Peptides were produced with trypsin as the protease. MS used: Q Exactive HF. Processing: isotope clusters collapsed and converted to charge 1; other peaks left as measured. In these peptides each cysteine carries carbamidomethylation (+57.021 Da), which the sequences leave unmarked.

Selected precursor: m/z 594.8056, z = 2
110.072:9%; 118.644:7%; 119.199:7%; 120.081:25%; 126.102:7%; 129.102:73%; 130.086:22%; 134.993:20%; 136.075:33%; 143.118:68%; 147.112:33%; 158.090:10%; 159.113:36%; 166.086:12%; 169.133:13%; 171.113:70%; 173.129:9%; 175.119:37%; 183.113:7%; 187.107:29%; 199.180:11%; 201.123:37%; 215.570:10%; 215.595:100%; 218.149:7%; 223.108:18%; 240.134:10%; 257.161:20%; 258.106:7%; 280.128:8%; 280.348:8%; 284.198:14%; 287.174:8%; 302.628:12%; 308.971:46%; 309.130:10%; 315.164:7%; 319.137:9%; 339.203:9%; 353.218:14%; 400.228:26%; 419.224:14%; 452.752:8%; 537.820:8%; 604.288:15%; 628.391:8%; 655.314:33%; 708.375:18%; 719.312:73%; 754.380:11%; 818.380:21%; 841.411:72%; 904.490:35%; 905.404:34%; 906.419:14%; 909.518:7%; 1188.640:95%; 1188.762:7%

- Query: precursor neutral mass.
  (m/z − 1.00728) × 2 = 1187.597 Da.

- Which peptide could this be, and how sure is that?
  GLLSVS(fo)GM(ox)PQR
Chance of being right: 90%

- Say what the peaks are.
  a_2 143.118
y_1-NH3 158.090
b_2 171.113
y_1 175.119
b_3 284.198
b_4-H2O 353.218
y_3 400.228
y_5 604.288
y_6-CH4SO 655.314
y_6 719.312
y_7-CH4SO 754.380
y_7 818.380
y_8-CH4SO 841.411
y_8 905.404

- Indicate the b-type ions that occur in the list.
  b2 and b3.

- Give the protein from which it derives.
  CobW C-terminal domain-containing protein (LOC100836558, I1IDJ6), residues 379 to 389.

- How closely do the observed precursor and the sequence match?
  Calculation gives m/z 594.8057, hence an error of -0.2 ppm.

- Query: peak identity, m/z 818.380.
  The annotation at m/z 818.380 is y_7, which stands for the last 7 residues (VSGMPQR), charge 1+.